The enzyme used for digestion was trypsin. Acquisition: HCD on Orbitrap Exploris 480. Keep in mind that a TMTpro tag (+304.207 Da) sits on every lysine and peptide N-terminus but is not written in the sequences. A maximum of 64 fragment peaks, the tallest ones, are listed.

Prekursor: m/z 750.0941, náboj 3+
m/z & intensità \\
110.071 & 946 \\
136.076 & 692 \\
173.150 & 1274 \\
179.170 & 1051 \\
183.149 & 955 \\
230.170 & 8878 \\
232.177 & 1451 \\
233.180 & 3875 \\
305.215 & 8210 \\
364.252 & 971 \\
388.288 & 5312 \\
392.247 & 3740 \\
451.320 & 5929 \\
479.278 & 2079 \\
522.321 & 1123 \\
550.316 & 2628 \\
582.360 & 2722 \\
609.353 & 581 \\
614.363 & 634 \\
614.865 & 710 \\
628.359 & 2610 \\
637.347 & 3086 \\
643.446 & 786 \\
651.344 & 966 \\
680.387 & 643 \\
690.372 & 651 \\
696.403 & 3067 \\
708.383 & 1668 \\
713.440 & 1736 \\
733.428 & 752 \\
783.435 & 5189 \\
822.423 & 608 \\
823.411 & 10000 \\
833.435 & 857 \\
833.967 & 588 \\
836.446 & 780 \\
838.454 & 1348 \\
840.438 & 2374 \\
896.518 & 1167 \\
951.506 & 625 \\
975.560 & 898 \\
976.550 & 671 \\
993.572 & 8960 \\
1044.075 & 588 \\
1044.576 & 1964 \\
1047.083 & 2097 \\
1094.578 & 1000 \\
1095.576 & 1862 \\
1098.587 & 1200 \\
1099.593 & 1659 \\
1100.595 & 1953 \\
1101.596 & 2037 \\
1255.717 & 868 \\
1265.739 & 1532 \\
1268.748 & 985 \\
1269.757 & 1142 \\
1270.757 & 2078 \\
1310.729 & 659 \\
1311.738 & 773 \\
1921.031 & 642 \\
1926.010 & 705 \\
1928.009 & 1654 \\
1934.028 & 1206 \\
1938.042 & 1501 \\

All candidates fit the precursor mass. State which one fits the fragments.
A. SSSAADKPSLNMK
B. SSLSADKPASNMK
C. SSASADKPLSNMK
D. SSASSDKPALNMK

Candidate C. The number of matched b and y ions is 14 for A, 8 for B, 17 for C and 8 for D.

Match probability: 99%
Assigned peaks:
451.32,y1+
582.36,y2+
696.40,y3+
783.44,y4+
896.52,y5+
993.57,y6+
713.44,y7++
392.25,b1+
479.28,b2+
550.32,b3+
637.35,b4+
708.38,b5+
823.41,b6+
1255.72,b7+
628.36,b7++
733.43,b9++
833.97,b11++
975.56,y6-H2O+
976.55,y6-NH3+
690.37,b5-H2O+
364.25,a1+
522.32,a3+
609.35,a4+
680.39,a5+
643.45,int KPL
305.22,intact tag